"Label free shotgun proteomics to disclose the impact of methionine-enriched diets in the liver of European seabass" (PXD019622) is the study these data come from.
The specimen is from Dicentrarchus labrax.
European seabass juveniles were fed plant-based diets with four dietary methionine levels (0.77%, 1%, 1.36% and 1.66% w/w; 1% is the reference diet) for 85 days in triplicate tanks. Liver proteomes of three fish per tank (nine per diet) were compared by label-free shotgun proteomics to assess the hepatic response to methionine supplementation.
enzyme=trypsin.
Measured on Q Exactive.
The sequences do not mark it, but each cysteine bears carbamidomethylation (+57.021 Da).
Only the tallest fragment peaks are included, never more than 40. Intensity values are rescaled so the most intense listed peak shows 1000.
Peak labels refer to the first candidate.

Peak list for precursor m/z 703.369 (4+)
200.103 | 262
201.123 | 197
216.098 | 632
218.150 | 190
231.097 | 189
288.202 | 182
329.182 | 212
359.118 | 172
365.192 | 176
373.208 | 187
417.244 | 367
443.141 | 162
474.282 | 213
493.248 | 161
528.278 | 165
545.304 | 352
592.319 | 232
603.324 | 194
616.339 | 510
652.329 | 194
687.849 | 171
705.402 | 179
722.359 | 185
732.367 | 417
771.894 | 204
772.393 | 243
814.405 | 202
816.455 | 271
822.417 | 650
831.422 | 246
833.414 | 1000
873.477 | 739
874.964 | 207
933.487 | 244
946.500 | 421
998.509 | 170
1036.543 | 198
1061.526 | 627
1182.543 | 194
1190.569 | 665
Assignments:
218.150  y2 +AK
417.244  y4 +AQ
545.304  y5 +Q
616.339  y6 +A
816.455  y8 +LS
873.477  y9 +G
1036.543  y10 +Y
365.192  b3 +LNH
493.248  b4 +Q
592.319  b5 +V
705.402  b6 +L
652.329  b11(2+)
687.849  b12(2+) +A
831.422  b15(2+) +SVT
822.417  b23(3+)
201.123  y2-17
329.182  y3-17
528.278  y5-17
722.359  b13-18(2+)
771.894  b14-18(2+)
200.103  QA internal
772.393  b14-18(2+)+i
Candidate: LNHQVLGFEHQASVTLYGLSAQAQAK, near certain
Modifications: none | Molecular formula: C125H196N36O38 | Monoisotopic mass: 2809.4511 Da | Cleavages seen: 15 of 25 | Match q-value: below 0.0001 | Protein match: Vitellogenin domain-containing protein (apobb.1, A0A8C4GX89) | Location: 2656-2681 | Protein's organism: Dicentrarchus labrax | Precursor neutral mass: 2809.447 Da | Order not fixed by the main ion series: L1-H3, G7-Q11, S13-T15, L19-S20, A25-K26